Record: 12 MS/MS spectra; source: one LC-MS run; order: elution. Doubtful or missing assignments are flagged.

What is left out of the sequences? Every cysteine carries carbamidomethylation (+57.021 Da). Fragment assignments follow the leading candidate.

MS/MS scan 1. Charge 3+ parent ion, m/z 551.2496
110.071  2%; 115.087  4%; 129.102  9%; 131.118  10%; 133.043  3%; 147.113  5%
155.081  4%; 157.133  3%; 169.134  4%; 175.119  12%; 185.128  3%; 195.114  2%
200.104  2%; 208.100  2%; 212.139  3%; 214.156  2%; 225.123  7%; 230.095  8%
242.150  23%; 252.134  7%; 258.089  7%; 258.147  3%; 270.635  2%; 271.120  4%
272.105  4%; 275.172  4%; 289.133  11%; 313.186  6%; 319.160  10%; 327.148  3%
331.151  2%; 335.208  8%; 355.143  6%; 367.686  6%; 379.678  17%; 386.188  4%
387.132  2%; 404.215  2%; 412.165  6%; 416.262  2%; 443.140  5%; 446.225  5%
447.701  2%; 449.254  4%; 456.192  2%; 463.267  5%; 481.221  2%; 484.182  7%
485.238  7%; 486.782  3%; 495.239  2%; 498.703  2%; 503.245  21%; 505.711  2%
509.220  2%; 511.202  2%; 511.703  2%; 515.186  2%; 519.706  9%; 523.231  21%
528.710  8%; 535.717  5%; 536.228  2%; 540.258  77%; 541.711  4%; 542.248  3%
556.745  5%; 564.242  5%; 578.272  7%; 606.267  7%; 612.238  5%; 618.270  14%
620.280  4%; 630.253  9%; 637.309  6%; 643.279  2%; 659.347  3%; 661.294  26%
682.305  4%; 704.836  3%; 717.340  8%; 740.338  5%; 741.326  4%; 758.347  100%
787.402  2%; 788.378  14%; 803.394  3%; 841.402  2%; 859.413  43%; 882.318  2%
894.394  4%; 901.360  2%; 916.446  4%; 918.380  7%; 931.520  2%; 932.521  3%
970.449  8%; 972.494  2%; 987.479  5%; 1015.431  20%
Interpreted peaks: no ion series assigned
Interpretation: no confident match
Neutral mass: 1650.727 Da

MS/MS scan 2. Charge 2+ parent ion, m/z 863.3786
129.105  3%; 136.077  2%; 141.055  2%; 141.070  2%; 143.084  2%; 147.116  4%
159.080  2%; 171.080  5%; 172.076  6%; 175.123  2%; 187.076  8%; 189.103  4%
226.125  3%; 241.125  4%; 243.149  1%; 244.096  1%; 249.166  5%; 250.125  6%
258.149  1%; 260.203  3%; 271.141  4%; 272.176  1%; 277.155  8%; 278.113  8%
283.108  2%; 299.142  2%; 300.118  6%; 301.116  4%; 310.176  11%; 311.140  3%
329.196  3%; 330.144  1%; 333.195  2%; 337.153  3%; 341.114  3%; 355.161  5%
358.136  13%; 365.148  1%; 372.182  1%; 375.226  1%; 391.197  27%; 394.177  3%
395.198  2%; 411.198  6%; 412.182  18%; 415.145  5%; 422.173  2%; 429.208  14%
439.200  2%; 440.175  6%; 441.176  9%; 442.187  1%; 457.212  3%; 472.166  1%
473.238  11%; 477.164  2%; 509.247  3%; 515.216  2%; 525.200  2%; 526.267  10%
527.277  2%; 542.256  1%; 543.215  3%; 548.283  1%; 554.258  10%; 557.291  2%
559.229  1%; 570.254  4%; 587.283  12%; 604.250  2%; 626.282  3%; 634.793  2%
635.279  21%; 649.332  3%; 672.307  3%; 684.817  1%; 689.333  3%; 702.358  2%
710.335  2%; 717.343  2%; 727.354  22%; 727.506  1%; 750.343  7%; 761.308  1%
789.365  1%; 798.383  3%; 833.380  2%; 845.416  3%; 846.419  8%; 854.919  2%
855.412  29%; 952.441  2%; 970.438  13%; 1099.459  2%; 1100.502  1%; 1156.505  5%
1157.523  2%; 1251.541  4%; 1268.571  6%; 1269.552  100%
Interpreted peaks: y2 = 272.176 | y3 = 329.196 | y5 = 557.291 | y7 = 727.354 | y8 = 798.383 | y9 = 855.412 | y10 = 970.438 | y12 = 1156.505 | y13 = 1269.552 | y13^2 = 635.279 | y14^2 = 684.817 | b3 = 301.116 | b4 = 358.136 | b5 = 457.212 | b6 = 570.254 | y7-17 = 710.335 | y10-18 = 952.441 | y13-18 = 1251.541 | y13-18^2 = 626.282 | b3-18 = 283.108 | b4-17 = 341.114 | b5-18 = 439.200 | b5-17 = 440.175 | a5 = 429.208 | a6 = 542.256 | int(NGV) = 271.141 | int(P[Oxidation]GE) = 300.118 | int(P[Oxidation]GED) = 415.145 | int(P[Oxidation]GEDG) = 472.166
Interpretation: GENGVP[Oxidation]GEDGAP[Oxidation]GPMGPR [likely, 70%]; something unlisted [unlikely, 30%]
Neutral mass: 1724.743 Da

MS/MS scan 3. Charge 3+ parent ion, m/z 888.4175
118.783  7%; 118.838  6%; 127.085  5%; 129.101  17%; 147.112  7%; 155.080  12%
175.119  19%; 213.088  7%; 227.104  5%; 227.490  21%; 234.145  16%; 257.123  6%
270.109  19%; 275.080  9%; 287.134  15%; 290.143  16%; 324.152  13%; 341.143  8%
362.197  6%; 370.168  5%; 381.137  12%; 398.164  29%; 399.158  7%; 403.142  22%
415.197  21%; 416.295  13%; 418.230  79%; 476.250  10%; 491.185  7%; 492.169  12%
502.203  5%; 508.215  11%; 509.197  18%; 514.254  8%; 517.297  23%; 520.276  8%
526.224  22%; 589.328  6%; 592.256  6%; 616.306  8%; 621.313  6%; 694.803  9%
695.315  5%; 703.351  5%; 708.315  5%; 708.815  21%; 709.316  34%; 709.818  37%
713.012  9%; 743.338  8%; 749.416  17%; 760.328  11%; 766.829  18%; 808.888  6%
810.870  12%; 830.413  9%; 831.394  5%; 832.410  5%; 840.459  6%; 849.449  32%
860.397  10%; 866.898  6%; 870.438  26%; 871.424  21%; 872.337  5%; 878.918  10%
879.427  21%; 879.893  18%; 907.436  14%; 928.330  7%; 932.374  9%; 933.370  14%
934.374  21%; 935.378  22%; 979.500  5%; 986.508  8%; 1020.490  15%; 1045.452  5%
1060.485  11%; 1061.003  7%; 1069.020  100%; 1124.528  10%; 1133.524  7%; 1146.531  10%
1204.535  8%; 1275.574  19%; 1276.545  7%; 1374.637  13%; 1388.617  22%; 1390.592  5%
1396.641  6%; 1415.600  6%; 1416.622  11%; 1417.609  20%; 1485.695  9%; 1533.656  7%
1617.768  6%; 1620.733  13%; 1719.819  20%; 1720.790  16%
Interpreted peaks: y1 = 147.112 | y2 = 234.145 | y4 = 418.230 | y5 = 517.297 | y7 = 703.351 | y10 = 1060.485 | y13 = 1388.617 | y13^2 = 694.803 | y15 = 1617.768 | y17^2 = 907.436 | y19^2 = 1020.490 | y20^2 = 1069.020 | b2 = 155.080 | b3 = 270.109 | b4 = 398.164 | b5 = 526.224 | b11 = 1146.531 | y1-18 = 129.101 | y21-17^2 = 1124.528 | b4-17 = 381.137 | b5-18 = 508.215 | b5-17 = 509.197 | a2 = 127.085 | int(PPE) = 324.152 | int(PDQ) = 341.143 | int(PPEPV) = 520.276
Interpretation: GPDQQPPEPVTKPCAENNADVPSSK picked at isotope +1 [confident, 99%]
Molecular formula: C111H176N32O42S
Share of listed intensity explained: 36%
Neutral mass: 2662.231 Da (M+1 peak)
Order not shown by the fragments: G1-P2, P7-E8, P9-V10, P13-A15, E16-N18, A19-D20, P22-S23

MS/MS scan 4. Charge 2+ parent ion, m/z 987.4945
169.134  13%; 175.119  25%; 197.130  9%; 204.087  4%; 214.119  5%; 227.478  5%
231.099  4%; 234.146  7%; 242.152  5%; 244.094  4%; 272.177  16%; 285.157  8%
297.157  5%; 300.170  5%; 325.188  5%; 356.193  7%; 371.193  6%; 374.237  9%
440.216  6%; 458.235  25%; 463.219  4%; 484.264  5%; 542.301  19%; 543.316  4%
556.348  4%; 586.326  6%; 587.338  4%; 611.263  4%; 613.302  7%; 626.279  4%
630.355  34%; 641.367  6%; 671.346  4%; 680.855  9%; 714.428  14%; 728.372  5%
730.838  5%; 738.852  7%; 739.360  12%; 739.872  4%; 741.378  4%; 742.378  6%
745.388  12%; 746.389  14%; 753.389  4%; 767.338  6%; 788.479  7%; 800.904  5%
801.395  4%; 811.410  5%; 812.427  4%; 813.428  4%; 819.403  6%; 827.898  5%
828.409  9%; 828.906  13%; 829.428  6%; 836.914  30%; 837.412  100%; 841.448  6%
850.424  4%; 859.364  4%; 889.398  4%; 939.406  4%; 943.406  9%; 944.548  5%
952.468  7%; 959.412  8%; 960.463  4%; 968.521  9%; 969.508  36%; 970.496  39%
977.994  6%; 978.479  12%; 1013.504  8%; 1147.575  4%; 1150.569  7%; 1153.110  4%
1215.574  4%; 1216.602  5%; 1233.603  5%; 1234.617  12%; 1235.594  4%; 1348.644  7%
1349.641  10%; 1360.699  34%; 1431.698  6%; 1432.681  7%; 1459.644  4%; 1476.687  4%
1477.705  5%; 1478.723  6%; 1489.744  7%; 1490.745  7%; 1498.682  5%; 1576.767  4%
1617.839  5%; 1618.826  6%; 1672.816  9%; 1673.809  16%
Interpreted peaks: y1 = 175.119 | y6 = 542.301 | y7 = 641.367 | y10 = 1013.504 | y11 = 1150.569 | y13 = 1360.699 | y13^2 = 680.855 | y14 = 1489.744 | y14^2 = 745.388 | b3 = 214.119 | b4 = 285.157 | b5 = 356.193 | b7 = 613.302 | b14 = 1431.698 | y8-17 = 753.389 | y15-17^2 = 800.904 | precursor-18^2 = 977.994 | precursor-17^2 = 978.479 | y14 isotope = 1490.745
Interpretation: AAAAAQEPLHNEEVPAAAGR picked at isotope +1 [confident, 99%]
Molecular formula: C83H133N27O29
Share of listed intensity explained: 21%
Neutral mass: 1972.974 Da (M+1 peak)
Order not shown by the fragments: P8-L9, N11-E13, P15-G19

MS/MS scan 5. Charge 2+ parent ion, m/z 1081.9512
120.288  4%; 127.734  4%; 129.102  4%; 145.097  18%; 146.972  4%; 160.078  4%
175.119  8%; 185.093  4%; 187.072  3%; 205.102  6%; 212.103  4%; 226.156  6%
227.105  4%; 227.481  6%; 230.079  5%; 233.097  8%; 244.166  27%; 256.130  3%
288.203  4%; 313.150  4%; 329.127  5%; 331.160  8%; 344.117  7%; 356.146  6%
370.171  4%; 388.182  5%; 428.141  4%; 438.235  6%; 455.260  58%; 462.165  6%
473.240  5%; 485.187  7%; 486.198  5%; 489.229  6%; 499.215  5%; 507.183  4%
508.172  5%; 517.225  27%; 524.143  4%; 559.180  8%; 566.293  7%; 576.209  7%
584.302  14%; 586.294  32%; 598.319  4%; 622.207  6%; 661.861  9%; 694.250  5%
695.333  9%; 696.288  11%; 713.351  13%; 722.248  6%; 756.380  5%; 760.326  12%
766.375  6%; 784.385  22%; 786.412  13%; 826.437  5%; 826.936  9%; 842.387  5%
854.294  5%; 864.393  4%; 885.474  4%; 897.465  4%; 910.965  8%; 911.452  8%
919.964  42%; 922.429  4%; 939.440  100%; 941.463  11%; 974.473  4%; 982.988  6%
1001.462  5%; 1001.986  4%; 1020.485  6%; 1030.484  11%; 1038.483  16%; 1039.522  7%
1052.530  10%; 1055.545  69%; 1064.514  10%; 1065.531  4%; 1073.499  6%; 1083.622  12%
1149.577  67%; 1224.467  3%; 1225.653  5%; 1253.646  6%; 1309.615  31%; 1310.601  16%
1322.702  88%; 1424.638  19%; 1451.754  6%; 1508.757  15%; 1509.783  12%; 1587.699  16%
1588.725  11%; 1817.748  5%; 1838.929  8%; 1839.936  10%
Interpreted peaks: y2 = 244.166 | y4 = 455.260 | y5 = 584.302 | y6 = 713.351 | y7 = 842.387 | y8 = 939.440 | y9 = 1052.530 | y10 = 1149.577 | y11 = 1309.615 | y12 = 1424.638 | y13 = 1587.699 | b2 = 233.097 | b4 = 462.165 | b5 = 576.209 | b7 = 854.294 | b10 = 1224.467 | y1-18 = 129.102 | y2-18 = 226.156 | y4-17 = 438.235 | y5-18 = 566.293 | y6-18 = 695.333 | y8-17 = 922.429 | b3-18 = 329.127 | b5-17 = 559.180 | b6-17 = 722.248 | a2 = 205.102 | int(NN[Deamidated]N) = 344.117 | int(PEE) = 356.146 | int(PEEE) = 485.187 | int(DCPL) = 486.198 | int(NN[Deamidated]NY) = 507.183 | int(PEEEPN) = 696.288
Interpretation: MTNN[Deamidated]NYDCPLPEEEPNPK [probable, 85%]; MTN[Deamidated]NNYDCPLPEEEPNPK [unlikely, 10%]
The fragments leave the site open.
Molecular formula: C90H135N23O35S2
Share of listed intensity explained: 41%
Neutral mass: 2161.888 Da
Order not shown by the fragments: M1-T2, N3-N4, P15-N16, P17-K18

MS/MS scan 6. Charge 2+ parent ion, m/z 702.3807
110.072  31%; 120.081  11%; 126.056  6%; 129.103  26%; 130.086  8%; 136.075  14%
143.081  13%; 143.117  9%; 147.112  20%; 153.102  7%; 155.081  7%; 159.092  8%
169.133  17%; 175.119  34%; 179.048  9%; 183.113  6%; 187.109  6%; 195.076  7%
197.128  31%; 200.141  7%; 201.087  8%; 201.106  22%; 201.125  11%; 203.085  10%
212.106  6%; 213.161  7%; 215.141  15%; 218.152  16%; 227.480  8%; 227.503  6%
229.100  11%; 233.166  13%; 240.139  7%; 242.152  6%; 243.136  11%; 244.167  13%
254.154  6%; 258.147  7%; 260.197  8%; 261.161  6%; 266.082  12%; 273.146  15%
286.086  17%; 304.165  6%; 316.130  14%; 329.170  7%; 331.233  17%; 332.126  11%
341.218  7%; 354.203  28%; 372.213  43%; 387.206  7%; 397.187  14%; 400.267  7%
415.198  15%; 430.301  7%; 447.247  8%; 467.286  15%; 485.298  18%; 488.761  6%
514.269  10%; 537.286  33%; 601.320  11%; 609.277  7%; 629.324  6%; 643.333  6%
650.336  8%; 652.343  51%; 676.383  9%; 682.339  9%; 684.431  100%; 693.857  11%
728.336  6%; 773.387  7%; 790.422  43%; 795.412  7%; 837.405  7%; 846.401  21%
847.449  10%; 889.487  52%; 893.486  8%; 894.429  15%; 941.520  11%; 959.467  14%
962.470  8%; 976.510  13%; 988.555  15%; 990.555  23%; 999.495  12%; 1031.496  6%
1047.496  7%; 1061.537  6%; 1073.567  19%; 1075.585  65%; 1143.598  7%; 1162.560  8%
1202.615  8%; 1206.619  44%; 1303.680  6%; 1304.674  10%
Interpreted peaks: y1 = 147.112 | y2 = 244.167 | y3 = 400.267 | y5 = 676.383 | y6 = 790.422 | y7 = 889.487 | y8 = 988.555 | y9 = 1075.585 | y10 = 1206.619 | y11 = 1303.680 | y11^2 = 652.343 | b2 = 197.128 | b4 = 415.198 | b5 = 514.269 | y1-18 = 129.103 | y1-17 = 130.086 | y6-17 = 773.387 | y6-17^2 = 387.206 | y11-18^2 = 643.333 | b4-18 = 397.187 | a2 = 169.133 | int(PMS) = 316.130 | Imm-F = 120.081 | y11 isotope = 1304.674
Interpretation: VPMSVVNFERPK picked at isotope +1 [confident, 99%]
Molecular formula: C63H103N17O17S
Share of listed intensity explained: 34%
Neutral mass: 1402.747 Da (M+1 peak)
Order not shown by the fragments: F8-E9

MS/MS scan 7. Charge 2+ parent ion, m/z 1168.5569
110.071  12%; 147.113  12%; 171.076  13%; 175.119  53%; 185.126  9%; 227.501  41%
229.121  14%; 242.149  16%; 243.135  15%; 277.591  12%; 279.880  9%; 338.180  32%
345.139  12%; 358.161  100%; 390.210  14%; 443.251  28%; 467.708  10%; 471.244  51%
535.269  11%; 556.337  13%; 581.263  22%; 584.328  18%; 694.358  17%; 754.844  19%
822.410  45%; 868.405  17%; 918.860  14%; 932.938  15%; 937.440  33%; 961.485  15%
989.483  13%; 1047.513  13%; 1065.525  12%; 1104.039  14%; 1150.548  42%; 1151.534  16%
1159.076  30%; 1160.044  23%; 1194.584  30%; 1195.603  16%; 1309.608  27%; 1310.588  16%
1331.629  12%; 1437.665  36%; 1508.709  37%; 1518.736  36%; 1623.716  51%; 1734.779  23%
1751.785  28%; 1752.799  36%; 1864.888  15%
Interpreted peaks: y1 = 175.119 | y2 = 338.180 | y4 = 581.263 | y5 = 694.358 | y6 = 822.410 | y7 = 937.440 | y8 = 1065.525 | y9 = 1194.584 | y10 = 1309.608 | y11 = 1437.665 | y12 = 1508.709 | y12^2 = 754.844 | y13 = 1623.716 | y14 = 1751.785 | y15 = 1864.888 | y15^2 = 932.938 | y16^2 = 989.483 | b2 = 243.135 | b3 = 358.161 | b4 = 471.244 | b5 = 584.328 | y8-18 = 1047.513 | y14-17 = 1734.779 | a4 = 443.251 | a5 = 556.337 | int(DL) = 229.121 | int(LQ) = 242.149 | y14 isotope = 1752.799
Interpretation: LEDLLQDAQDEKDQLNEYR picked at isotope +1 [confident, 99%]
Molecular formula: C98H155N27O39
Share of listed intensity explained: 67%
Neutral mass: 2335.099 Da (M+1 peak)
Order not shown by the fragments: L1-E2, N16-E17

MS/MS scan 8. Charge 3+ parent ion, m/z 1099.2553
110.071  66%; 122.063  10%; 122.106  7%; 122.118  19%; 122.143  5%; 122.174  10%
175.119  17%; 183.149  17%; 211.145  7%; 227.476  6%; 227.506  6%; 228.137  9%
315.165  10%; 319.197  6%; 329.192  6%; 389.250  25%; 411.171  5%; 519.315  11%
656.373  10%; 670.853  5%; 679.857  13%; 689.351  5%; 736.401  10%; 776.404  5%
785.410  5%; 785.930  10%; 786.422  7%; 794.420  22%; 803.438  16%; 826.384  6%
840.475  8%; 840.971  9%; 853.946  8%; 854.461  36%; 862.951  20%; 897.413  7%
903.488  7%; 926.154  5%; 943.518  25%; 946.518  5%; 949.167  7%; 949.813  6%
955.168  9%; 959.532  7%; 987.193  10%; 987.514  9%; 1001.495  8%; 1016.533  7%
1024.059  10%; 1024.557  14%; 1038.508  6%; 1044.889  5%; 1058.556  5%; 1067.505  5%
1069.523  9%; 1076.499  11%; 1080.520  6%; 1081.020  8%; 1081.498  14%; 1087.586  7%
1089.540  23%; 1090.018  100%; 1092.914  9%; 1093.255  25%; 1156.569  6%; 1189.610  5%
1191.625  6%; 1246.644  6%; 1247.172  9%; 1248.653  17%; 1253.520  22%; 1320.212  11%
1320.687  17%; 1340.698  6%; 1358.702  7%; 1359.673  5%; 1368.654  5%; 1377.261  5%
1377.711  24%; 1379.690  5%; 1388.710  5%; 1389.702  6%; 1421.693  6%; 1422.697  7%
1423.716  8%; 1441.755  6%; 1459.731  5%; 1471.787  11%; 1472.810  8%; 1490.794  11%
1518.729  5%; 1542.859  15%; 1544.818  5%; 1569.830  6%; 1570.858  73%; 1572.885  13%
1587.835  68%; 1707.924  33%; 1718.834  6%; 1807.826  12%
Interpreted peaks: y3 = 319.197 | y5 = 519.315 | y6 = 656.373 | y7 = 803.438 | y11 = 1191.625 | y12 = 1248.653 | y13 = 1377.711 | y13^2 = 689.351 | y14 = 1490.794 | y15 = 1587.835 | y15^2 = 794.420 | y16^2 = 862.951 | b2 = 228.137 | b3 = 315.165 | b9 = 1001.495 | b12 = 1358.702 | b12^2 = 679.857 | b13 = 1471.787 | b13^2 = 736.401 | b14 = 1570.858 | b14^2 = 785.930 | b15 = 1707.924 | b15^2 = 854.461 | b17^2 = 959.532 | b18^2 = 1024.059 | b23^2 = 1246.644 | b24^2 = 1320.212 | b25^2 = 1388.710 | y7-17 = 786.422 | y10-17 = 1087.586 | y13-18 = 1359.673 | y15-18 = 1569.830 | y15-18^2 = 785.410 | y16-18^2 = 853.946 | y17-18^2 = 903.488 | b12-18 = 1340.698 | b12-18^2 = 670.853 | b26-17^2 = 1423.716 | a14 = 1542.859 | precursor-18^3 = 1092.914 | precursor-17^3 = 1093.255 | int(PL-28) = 183.149 | int(PL) = 211.145 | Imm-H = 110.071 | b18^2 isotope = 1024.557
Interpretation: LNSVQSSERPLFLVHPIEGSTTVFHSLATK picked at isotope +1 [confident, 99%]
Molecular formula: C148H236N40O45
Share of listed intensity explained: 54%
Neutral mass: 3294.744 Da (M+1 peak)
Order not shown by the fragments: L1-N2, V4-R9, P10-F12, S20-V23, S26-L27, A28-K30

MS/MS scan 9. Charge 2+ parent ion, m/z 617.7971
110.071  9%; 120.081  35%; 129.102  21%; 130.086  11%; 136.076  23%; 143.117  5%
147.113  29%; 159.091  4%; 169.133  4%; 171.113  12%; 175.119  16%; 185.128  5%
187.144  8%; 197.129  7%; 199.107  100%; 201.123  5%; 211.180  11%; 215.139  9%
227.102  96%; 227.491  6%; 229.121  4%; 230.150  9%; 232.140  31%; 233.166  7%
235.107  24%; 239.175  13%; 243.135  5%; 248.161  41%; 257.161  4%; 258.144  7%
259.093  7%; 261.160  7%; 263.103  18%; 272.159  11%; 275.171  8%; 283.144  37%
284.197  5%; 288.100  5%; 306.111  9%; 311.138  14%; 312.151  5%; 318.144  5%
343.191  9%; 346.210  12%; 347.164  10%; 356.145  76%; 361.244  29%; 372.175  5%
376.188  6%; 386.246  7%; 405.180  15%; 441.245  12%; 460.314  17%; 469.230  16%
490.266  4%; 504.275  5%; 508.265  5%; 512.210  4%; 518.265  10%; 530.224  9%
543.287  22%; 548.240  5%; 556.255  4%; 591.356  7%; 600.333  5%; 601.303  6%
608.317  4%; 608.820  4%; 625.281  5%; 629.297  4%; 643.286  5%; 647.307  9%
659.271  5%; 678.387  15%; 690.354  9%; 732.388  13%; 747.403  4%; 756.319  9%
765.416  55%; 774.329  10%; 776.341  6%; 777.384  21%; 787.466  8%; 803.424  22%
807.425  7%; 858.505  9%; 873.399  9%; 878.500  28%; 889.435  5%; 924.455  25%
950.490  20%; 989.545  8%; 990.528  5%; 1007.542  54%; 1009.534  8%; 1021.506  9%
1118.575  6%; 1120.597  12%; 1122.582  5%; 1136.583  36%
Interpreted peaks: y1 = 175.119 | y2 = 232.140 | y3 = 347.164 | y5 = 543.287 | y6 = 690.354 | y7 = 777.384 | y8 = 924.455 | b2 = 311.138 | a2 = 283.144 | Imm-F = 120.081 | Imm-Y = 136.076
Interpretation: YFFSFPVN[Deamidated]GR [probable, 90%]
Molecular formula: C61H79N13O15
Share of listed intensity explained: 17%
Neutral mass: 1233.580 Da
Order not shown by the fragments: Y1-F2, P6-V7

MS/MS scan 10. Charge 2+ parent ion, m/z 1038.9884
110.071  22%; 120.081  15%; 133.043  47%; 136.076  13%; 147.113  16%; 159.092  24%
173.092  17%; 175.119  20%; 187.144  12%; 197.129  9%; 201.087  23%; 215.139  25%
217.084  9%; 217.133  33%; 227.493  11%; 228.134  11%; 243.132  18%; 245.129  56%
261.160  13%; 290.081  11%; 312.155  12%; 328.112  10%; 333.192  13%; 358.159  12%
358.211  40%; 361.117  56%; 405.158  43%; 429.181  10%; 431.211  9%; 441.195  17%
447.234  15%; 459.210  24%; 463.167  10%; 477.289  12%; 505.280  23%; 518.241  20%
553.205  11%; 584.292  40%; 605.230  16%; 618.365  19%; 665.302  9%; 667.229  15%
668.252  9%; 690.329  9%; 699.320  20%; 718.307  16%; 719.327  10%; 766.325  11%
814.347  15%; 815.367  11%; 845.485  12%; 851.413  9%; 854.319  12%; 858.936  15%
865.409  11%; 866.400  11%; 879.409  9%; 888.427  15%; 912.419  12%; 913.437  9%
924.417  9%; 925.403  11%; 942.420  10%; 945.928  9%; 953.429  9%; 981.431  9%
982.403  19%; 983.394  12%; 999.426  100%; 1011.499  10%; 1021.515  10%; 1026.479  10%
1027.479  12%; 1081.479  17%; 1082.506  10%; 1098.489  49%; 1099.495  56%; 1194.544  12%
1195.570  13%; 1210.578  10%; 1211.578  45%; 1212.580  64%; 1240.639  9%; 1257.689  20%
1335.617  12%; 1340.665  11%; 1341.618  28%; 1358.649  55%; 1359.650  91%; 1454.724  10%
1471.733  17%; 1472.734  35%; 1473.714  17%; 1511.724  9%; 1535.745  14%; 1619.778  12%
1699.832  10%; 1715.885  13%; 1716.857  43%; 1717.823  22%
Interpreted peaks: y1 = 147.113 | y2 = 333.192 | y3 = 447.234 | y4 = 584.292 | y5 = 699.320 | y6 = 814.347 | y8 = 999.426 | y9 = 1098.489 | y10 = 1211.578 | y11 = 1358.649 | y12 = 1471.733 | b2 = 201.087 | b3 = 361.117 | b14^2 = 815.367 | y8-17 = 982.403 | y10-17 = 1194.544 | y11-17 = 1341.618 | b12-18 = 1359.650 | a2 = 173.092 | int(PFL) = 358.211 | int(CPF) = 405.158 | int(PFLF) = 505.280 | int(CPFL) = 518.241 | int(PFLFL) = 618.365 | Imm-H = 110.071 | Imm-F = 120.081 | Imm-C(cam) = 133.043 | Imm-W = 159.092 | y9 isotope = 1099.495 | y10 isotope = 1212.580 | y12 isotope = 1472.734
Interpretation: AECPFLFLVGQDDHNWK picked at isotope +1 [confident, 99%]
Molecular formula: C95H134N24O27S
Share of listed intensity explained: 53%
Neutral mass: 2075.962 Da (M+1 peak)
Order not shown by the fragments: A1-E2, P4-F5, G10-Q11

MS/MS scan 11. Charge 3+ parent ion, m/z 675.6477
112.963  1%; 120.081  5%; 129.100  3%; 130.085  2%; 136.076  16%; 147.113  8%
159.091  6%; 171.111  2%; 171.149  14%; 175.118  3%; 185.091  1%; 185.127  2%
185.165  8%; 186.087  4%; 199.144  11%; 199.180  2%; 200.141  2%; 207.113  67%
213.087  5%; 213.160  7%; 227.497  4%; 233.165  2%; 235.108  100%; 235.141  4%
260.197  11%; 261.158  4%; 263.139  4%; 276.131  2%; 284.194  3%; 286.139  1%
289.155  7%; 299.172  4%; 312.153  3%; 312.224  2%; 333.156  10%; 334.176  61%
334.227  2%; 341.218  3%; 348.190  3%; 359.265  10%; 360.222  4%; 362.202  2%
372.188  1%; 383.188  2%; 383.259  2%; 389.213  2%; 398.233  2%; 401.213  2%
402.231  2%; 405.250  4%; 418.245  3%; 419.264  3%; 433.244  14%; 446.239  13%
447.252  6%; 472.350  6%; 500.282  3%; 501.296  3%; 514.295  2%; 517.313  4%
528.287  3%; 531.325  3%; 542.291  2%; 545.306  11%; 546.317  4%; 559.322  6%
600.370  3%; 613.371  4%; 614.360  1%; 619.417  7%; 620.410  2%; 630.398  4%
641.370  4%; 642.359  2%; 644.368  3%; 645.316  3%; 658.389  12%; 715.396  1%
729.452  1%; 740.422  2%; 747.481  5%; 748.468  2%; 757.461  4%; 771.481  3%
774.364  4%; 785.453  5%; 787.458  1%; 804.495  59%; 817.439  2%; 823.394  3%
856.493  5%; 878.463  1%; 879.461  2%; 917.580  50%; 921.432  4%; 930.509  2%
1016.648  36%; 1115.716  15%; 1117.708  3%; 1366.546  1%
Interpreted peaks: no ion series assigned
Interpretation: no peptide assigned
Neutral mass: 2023.921 Da

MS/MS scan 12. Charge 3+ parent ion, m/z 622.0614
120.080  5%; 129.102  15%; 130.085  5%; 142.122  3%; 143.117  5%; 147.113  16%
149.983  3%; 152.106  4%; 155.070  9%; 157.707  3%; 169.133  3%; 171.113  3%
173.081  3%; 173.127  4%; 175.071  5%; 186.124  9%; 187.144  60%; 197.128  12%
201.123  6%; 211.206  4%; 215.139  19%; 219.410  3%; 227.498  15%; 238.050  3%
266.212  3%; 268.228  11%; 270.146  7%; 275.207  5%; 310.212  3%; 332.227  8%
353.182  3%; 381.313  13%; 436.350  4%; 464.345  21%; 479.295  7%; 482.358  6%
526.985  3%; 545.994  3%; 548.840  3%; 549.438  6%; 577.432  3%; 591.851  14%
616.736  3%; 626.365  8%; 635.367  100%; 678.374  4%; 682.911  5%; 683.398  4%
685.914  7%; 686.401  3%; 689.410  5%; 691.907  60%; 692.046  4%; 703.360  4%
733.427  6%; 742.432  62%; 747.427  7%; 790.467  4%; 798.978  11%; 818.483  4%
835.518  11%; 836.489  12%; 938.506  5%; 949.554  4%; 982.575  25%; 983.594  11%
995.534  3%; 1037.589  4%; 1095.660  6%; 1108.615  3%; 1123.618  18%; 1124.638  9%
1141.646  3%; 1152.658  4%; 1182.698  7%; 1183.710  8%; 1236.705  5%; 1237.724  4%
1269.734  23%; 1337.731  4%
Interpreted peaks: y1 = 147.113 | y2 = 275.207 | y3 = 332.227 | y4 = 479.295 | y7 = 835.518 | y8 = 982.575 | y9 = 1095.660 | y10 = 1182.698 | y10^2 = 591.851 | y11 = 1269.734 | y11^2 = 635.367 | y12^2 = 691.907 | y13^2 = 742.432 | y14^2 = 798.978 | b1 = 268.228 | b2 = 381.313 | b3 = 482.358 | y1-18 = 129.102 | y1-17 = 130.085 | y7-17 = 818.483 | y11-18^2 = 626.365 | y12-18^2 = 682.911 | y12-17^2 = 683.398 | y13-18^2 = 733.427 | y14-17^2 = 790.467 | b3-18 = 464.345 | b4-18 = 577.432 | int(IS-28) = 173.127 | int(SS) = 175.071 | int(GK) = 186.124 | int(LT-28) = 187.144 | int(LT-18) = 197.128 | int(IS) = 201.123 | int(LT) = 215.139 | Imm-F = 120.080 | y10 isotope = 1183.710
Interpretation: [Myristoyl]-GLTISSLFSRLFGKK [probable, 85%]; something unlisted [unlikely, 15%]
Molecular formula: C91H154N20O21
Share of listed intensity explained: 72%
Neutral mass: 1863.162 Da
Order not shown by the fragments: S9-L11

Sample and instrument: The sample was sourced from Bos taurus. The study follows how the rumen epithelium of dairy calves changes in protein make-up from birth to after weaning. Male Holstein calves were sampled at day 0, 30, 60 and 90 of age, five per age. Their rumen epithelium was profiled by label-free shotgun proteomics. Experimental condition: strain: Holstein; material: rumen epithelium. The sample was digested using trypsin. Fragmentation by HCD; spectra measured on Q Exactive HF.